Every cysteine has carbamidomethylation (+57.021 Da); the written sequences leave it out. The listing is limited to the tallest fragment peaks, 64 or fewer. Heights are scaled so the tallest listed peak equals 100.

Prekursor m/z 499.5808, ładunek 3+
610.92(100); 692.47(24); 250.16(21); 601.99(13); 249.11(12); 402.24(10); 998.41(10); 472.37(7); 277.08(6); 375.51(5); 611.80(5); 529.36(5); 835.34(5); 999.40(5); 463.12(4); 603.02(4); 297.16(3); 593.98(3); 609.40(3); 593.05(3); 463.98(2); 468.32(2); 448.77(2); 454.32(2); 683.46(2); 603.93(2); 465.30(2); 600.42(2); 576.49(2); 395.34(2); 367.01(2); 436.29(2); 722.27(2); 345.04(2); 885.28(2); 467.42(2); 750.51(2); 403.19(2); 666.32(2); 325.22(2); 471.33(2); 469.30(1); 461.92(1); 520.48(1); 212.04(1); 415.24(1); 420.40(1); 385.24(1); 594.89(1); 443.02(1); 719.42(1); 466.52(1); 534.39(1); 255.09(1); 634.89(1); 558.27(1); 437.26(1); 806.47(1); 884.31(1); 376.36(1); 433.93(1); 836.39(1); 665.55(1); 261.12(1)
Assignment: LYYNHSGYPGGLR
Estimated probability: 99%
Monoisotopic mass: 1495.7208 Da
Mass error: -0.2 ppm
Intensity explained: 70%
Backbone bonds with an ion: 7 of 12
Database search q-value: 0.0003
Source protein: Large ribosomal subunit protein uL13 (rplM, Q5ZZN5)
Protein positions: 74-86
Measured neutral mass: 1495.721 Da
Order taken from the database: H5-G7, G10-R13
Interpreted peaks:
610.92(100) (y11++); 692.47(24) (y12++); 250.16(21) (y5++); 601.99(13) (y11-H2O++); 249.11(12) (a2); 402.24(10) (y4); 998.41(10) (b8); 472.37(7) (y9++); 277.08(6) (b2); 375.51(5) (?); 611.80(5) (?); 529.36(5) (y10++); 835.34(5) (b7); 999.40(5) (b8 13C); 463.12(4) (?); 603.02(4) (?); 297.16(3) (?); 593.98(3) (?); 609.40(3) (?); 593.05(3) (?); 463.98(2) (?); 468.32(2) (?); 448.77(2) (?); 454.32(2) (?); 683.46(2) (y12-H2O++); 603.93(2) (?); 465.30(2) (?); 600.42(2) (?); 576.49(2) (?); 395.34(2) (?); 367.01(2) (?); 436.29(2) (?); 722.27(2) (?); 345.04(2) (?); 885.28(2) (?); 467.42(2) (?); 750.51(2) (?); 403.19(2) (y4 13C); 666.32(2) (?); 325.22(2) (?); 471.33(2) (?); 469.30(1) (?); 461.92(1) (?); 520.48(1) (?); 212.04(1) (?); 415.24(1) (?); 420.40(1) (?); 385.24(1) (?); 594.89(1) (?); 443.02(1) (?); 719.42(1) (?); 466.52(1) (?); 534.39(1) (?); 255.09(1) (?); 634.89(1) (?); 558.27(1) (?); 437.26(1) (?); 806.47(1) (?); 884.31(1) (?); 376.36(1) (?); 433.93(1) (?); 836.39(1) (b7 13C); 665.55(1) (?); 261.12(1) (?)

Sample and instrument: Species in the dataset: Mesomycoplasma hyopneumoniae 232 and Mycoplasma feriruminatoris. Digestion was done with trypsin. Mass spectrometer: LTQ Orbitrap Velos. Fragmentation method: CID. Fragment tolerance: 0.5 m/z.